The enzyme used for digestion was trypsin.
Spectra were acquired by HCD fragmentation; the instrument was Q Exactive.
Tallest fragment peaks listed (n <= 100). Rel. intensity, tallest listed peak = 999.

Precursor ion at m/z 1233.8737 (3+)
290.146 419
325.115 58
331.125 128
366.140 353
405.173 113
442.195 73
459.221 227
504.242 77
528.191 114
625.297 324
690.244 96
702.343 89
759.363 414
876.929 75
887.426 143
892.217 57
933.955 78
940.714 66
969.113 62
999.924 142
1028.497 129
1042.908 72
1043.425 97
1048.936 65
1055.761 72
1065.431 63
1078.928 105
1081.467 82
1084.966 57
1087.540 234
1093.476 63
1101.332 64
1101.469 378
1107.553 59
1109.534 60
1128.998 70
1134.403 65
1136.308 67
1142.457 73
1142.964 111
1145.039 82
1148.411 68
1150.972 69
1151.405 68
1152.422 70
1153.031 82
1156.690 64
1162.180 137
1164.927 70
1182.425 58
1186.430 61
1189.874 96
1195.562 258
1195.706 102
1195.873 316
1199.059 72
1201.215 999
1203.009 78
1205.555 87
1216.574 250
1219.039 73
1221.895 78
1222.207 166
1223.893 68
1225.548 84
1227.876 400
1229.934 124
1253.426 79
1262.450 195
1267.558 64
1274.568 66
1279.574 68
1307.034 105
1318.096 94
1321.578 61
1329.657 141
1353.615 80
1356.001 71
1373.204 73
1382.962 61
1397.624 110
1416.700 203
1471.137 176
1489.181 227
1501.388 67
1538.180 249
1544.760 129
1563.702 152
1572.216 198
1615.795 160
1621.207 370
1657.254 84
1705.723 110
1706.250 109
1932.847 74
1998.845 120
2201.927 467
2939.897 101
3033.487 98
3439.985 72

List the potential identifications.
{"SENKPS(ph)PSSASNESYTSNHAQSIESLQGPTVDDR": 0.95}

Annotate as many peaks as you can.
290.146 -> y2 | 405.173 -> y3 | 504.242 -> y4 | 702.343 -> y6 | 759.363 -> y7 | 887.426 -> y8 | 1087.540 -> y10 | 1216.574 -> y11 | 1329.657 -> y12 | 1416.700 -> y13 | 1544.760 -> y14 | 1615.795 -> y15 | 876.929 -> y16++ | 933.955 -> y17++ | 1109.534 -> y20++ | 1153.031 -> y21++ | 1274.568 -> y23++ | 1318.096 -> y24++ | 1353.615 -> y25++ | 1489.181 -> y28++ | 1621.207 -> y30++ | 331.125 -> b3 | 459.221 -> b4 | 1065.431 -> b10 | 1042.908 -> b19++ | 1142.457 -> b21++ | 1307.034 -> b24++ | 1471.137 -> b27++ | 1705.723 -> b32++ | 1572.216 -> y30-H3PO4++ | 442.195 -> b4-NH3 | 625.297 -> b6-H3PO4 | 1093.476 -> b21-H3PO4++ | 1201.215 -> prec-H3PO4+++ | 1227.876 -> prec-H2O+++ | 1142.964 -> b21++ M+1

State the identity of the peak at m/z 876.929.
mz=876.929; ion=y16++; description=the last 16 residues (HAQSIESLQGPTVDDR), charge 2+

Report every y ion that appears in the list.
y2, y3, y4, y6, y7, y8, y10, y11, y12, y13, y14, y15, y16, y17, y20, y21, y23, y24, y25, y28 and y30.

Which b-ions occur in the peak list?
b3, b4, b10, b19, b21, b24, b27 and b32.